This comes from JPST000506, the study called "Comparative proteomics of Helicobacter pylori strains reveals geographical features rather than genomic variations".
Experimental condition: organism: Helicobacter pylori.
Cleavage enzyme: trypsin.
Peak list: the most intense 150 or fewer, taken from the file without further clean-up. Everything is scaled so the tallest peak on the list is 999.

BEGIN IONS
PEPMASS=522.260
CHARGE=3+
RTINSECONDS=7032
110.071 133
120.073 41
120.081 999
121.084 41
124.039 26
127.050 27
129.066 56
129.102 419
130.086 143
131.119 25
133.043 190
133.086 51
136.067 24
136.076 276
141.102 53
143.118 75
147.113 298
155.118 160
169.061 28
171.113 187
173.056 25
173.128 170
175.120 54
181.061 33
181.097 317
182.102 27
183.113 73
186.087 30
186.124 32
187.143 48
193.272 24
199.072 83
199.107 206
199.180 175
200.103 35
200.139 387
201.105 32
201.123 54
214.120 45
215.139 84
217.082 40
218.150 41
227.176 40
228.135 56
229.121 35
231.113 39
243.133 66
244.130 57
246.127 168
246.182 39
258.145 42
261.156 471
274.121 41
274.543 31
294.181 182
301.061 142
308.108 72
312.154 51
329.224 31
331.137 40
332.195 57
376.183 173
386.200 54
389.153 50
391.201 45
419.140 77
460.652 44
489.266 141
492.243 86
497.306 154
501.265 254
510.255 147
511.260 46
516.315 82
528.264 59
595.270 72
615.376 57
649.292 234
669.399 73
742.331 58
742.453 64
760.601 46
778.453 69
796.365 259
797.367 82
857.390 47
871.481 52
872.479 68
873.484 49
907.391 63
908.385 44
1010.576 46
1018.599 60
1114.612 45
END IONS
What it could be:
#1 ESLPTIQFC(+57.02)IDNK [0.99]
Mods: carbamidomethylation on C9 | Monoisotopic mass: 1563.7603 Da | Backbone bonds with an ion: 8 of 12 | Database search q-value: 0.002 | Species: Helicobacter pylori | Neutral mass: 1563.758 Da | Order taken from the database: E1-S2, L3-T5, I6-Q7
Fragment assignments:
120.08	imm F
121.08	imm F isotope
129.10	y_1-H2O
130.09	y_1-NH3
133.04	imm C(cam)
147.11	y_1
199.07	b_2-H2O
217.08	b_2
244.13	y_2-NH3
261.16	y_2
312.15	b_3-H2O
376.18	y_3
489.27	y_4
510.26	b_5-H2O
511.26	b_5-H2O isotope
528.26	b_5
649.29	y_5
796.37	y_6
797.37	y_6 isotope
907.39	y_7-NH3